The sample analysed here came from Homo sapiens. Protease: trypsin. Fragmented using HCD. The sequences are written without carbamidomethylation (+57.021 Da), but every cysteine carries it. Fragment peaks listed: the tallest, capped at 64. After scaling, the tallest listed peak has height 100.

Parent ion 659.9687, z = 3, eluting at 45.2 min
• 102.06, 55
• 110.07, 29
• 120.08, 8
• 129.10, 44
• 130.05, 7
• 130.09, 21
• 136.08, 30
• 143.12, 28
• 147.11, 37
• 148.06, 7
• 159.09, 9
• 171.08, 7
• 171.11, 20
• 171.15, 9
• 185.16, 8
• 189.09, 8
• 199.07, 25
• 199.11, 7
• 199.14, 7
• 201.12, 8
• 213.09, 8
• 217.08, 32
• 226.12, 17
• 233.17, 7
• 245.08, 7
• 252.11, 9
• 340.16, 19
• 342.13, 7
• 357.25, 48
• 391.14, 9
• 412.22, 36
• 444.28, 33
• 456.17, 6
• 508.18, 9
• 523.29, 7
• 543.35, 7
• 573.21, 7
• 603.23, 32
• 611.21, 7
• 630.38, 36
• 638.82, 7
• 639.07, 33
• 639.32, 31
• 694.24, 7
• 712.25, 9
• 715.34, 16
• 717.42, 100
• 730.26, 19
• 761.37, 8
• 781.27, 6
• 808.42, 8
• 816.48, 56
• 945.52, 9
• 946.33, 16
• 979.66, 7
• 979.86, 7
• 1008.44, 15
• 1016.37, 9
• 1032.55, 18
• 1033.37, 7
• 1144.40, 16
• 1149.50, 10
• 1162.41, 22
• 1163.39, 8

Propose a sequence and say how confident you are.
N[+0.9840]HSDSSTSESEVSSVSPLK, high

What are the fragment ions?
717.42 is y7 | 816.48 is y8 | 102.06 is E immonium | 357.25 is y3 | 129.10 is y1-H2O | 147.11 is y1 | 630.38 is y6 | 444.28 is y4 | 217.08 is int. SE | 110.07 is H immonium | 199.07 is int. SE-H2O | 1162.41 is b11 | 130.09 is y1-NH3 | 730.26 is b7 | 1032.55 is y10 | 946.33 is b9 | 1144.40 is b11-H2O | 508.18 is b10-H2O²⁺ | 712.25 is b7-H2O | 945.52 is y9 | 189.09 is int. ST | 171.08 is int. ST-H2O | 543.35 is y5 | 573.21 is b11-NH3²⁺ | 1033.37 is b10 | 611.21 is b6-H2O

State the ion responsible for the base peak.
m/z 717.42 = y7; the last 7 residues (SSVSPLK), charge 1+.